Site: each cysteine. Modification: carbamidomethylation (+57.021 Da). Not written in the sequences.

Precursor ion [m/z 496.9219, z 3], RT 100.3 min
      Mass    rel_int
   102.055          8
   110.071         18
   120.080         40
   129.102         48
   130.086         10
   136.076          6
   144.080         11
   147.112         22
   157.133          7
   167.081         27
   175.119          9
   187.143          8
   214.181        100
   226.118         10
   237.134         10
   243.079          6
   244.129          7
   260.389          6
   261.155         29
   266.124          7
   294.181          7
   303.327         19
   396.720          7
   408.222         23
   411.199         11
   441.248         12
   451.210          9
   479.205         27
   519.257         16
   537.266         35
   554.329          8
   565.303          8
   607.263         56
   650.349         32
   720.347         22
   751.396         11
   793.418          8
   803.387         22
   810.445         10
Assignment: EMVHQLTLEFNK (prob. 99%)
PTMs: none | Formula: C66H105N17O20S | Precursor mass error: -0.3 ppm | Matched intensity: 61% | Backbone bonds with an ion: 7 of 11 | Source protein: ATP synthase gamma chain (atpG, B9L7Y6) | Protein positions: 259-270 | Order taken from the database: E1-V3, H4-L6
Identified fragments: 102.055 -> a1, 110.071 -> imm(H), 120.080 -> imm(F), 129.102 -> y1-H2O, 130.086 -> y1-NH3, 147.112 -> y1, 237.134 -> internal VH, 243.079 -> b2-H2O, 244.129 -> y2-NH3, 261.155 -> y2, 266.124 -> internal HQ, 408.222 -> y3, 411.199 -> b7-H2O²⁺, 479.205 -> b4-H2O, 519.257 -> y4-H2O, 537.266 -> y4, 565.303 -> y9²⁺, 607.263 -> b5-H2O, 650.349 -> y5, 720.347 -> b6-H2O, 751.396 -> y6

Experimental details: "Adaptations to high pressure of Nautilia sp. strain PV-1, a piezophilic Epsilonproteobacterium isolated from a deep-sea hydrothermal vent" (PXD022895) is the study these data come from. Sampled organism(s): Nautilia sp. PV-1. Cells lysed in Laemmli buffer with sonication and urea, SDS-PAGE gel bands trypsin-digested, peptides desalted on a precolumn and separated on a 75 µm nano column; label-free spectral counting on Q Exactive HF with nanoelectrospray. Proteolytic enzyme: trypsin. For these measurements the instrument was Q Exactive HF.